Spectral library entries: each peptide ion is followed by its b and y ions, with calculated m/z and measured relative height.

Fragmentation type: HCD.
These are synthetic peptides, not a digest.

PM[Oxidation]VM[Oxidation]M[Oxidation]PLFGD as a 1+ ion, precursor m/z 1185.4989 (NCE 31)
245.095	70	b2
338.135	17	y3
344.164	60	b3
451.219	3	y4
491.199	75	b4
548.271	100	y5
638.235	53	b5
695.307	18	y6
735.287	3	b6
842.342	6	y7
848.371	17	b7
995.440	5	b8

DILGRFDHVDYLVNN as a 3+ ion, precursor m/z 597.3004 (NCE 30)
133.061	13	y1
229.118	3	b2
247.104	6	y2
342.202	1	b3
346.172	1	y3
477.743	9	b8²⁺
527.277	8	b9²⁺
584.791	71	b10²⁺
666.323	100	b11²⁺
722.865	47	b12²⁺
772.399	8	b13²⁺
817.420	2	b7
829.420	5	b14²⁺
954.479	3	b8
1053.548	2	b9
1168.575	2	b10
1331.638	1	b11

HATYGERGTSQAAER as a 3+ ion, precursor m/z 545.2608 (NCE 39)
175.119	33	y1
209.103	14	b2
304.162	2	y2
310.151	16	b3
375.199	5	y3
446.236	10	y4
488.252	12	y9²⁺
530.236	2	b5
552.773	2	y10²⁺
574.294	5	y5
581.284	26	y11²⁺
661.326	9	y6
662.816	100	y12²⁺
762.374	4	y7
819.396	17	y8

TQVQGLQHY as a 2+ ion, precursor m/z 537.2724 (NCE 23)
182.081	1	y1
230.114	100	b2
319.140	10	y2
329.182	24	b3
373.185	1	y6²⁺
422.719	5	y7²⁺
446.735	5	b8²⁺
447.199	5	y3
457.241	6	b4
486.749	5	y8²⁺
514.262	2	b5
560.283	4	y4
617.304	34	y5
627.346	2	b6
745.363	26	y6
755.405	1	b7
844.431	74	y7
892.464	1	b8
972.490	1	y8

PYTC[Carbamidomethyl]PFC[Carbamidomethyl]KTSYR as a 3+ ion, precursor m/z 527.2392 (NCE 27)
175.119	5	y1
261.123	18	b2
263.635	1	y4²⁺
327.682	2	y5²⁺
338.182	2	y2
362.171	4	b3
407.697	5	y6²⁺
425.214	6	y3
481.232	2	y7²⁺
522.202	12	b4
526.262	26	y4
529.758	46	y8²⁺
609.773	30	y9²⁺
619.254	3	b5
621.768	1	b10²⁺
654.357	13	y5
660.297	100	y10²⁺
703.299	1	b11²⁺
741.829	83	y11²⁺
766.323	4	b6
814.388	12	y6
926.354	1	b7
961.456	3	y7
1054.448	1	b8
1058.509	24	y8
1218.539	1	y9

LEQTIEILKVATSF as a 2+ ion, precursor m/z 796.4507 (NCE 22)
166.086	11	y1
243.134	15	b2
253.118	62	y2
354.166	47	y3
371.193	29	b3
425.203	19	y4
472.240	34	b4
524.271	16	y5
534.819	2	b9²⁺
584.353	8	b10²⁺
585.324	50	b5
619.871	12	b11²⁺
652.366	63	y6
670.395	25	b12²⁺
675.387	34	y12²⁺
713.911	16	b13²⁺
714.367	28	b6
739.909	3	y13²⁺
765.451	50	y7
827.451	30	b7
878.535	31	y8
940.535	29	b8
1007.577	100	y9
1068.630	7	b9
1120.661	19	y10
1167.698	22	b10
1221.709	20	y11
1238.735	40	b11
1339.783	22	b12
1349.767	5	y12
1426.815	2	b13

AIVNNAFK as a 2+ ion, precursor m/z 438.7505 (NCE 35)
147.113	17	y1
185.128	50	b2
240.134	1	y4²⁺
284.197	1	b3
294.181	40	y2
346.690	1	y6²⁺
365.218	23	y3
403.232	1	y7²⁺
479.261	23	y4
512.283	1	b5
593.304	49	y5
692.373	100	y6
805.457	3	y7

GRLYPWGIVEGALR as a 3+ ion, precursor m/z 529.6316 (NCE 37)
175.119	29	y1
214.130	5	b2
288.203	5	y2
294.169	5	b5²⁺
322.690	3	y6²⁺
327.214	5	b3
359.240	5	y3
387.208	1	b6²⁺
407.743	1	y8²⁺
415.719	13	b7²⁺
416.262	82	y4
472.261	4	b8²⁺
490.277	40	b4
521.795	1	b9²⁺
545.304	97	y5
587.330	4	b5
644.373	94	y6
650.346	1	b12²⁺
757.457	11	y7
773.409	8	b6
814.478	36	y8
830.431	100	b7
943.515	21	b8
1000.557	3	y9
1042.583	2	b9

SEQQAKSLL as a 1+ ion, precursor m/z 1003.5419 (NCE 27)
345.140	26	b3
460.313	46	y4
473.199	44	b4
531.350	39	y5
544.236	88	b5
659.409	14	y6
672.331	24	b6
759.363	90	b7
872.447	100	b8

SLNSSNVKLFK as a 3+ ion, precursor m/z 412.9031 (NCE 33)
147.113	100	y1
201.123	56	b2
294.181	91	y2
315.166	4	b3
317.718	2	y5²⁺
374.739	11	y6²⁺
407.265	63	y3
418.255	33	y7²⁺
461.771	54	y8²⁺
472.264	2	b9²⁺
518.793	27	y9²⁺
535.360	61	y4
634.429	35	y5
748.472	39	y6
835.504	52	y7
922.536	23	y8
1036.579	2	y9

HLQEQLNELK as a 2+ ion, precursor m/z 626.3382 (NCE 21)
147.113	13	y1
251.150	100	b2
260.197	32	y2
379.209	9	b3
389.239	5	y3
432.222	2	b7²⁺
496.743	12	b8²⁺
503.282	6	y4
508.251	9	b4
553.285	3	b9²⁺
557.809	13	y9²⁺
616.366	7	y5
636.310	5	b5
744.425	9	y6
749.394	9	b6
863.437	5	b7
873.468	18	y7
992.480	36	b8
1001.526	86	y8
1105.564	17	b9
1114.610	21	y9

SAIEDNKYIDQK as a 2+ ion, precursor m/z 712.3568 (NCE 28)
147.113	27	y1
159.076	21	b2
272.160	34	b3
275.171	100	y2
390.198	42	y3
401.203	12	b4
454.745	3	y7²⁺
461.219	1	b8²⁺
503.282	16	y4
512.259	6	y8²⁺
516.230	9	b5
575.275	3	b10²⁺
576.780	33	y9²⁺
630.273	6	b6
633.322	78	y10²⁺
639.304	1	b11²⁺
666.346	28	y5
668.841	15	y11²⁺
758.368	8	b7
794.441	9	y6
908.484	22	y7
921.431	18	b8
1023.511	31	y8
1034.515	20	b9
1149.542	75	b10
1152.553	40	y9
1265.637	8	y10
1277.601	8	b11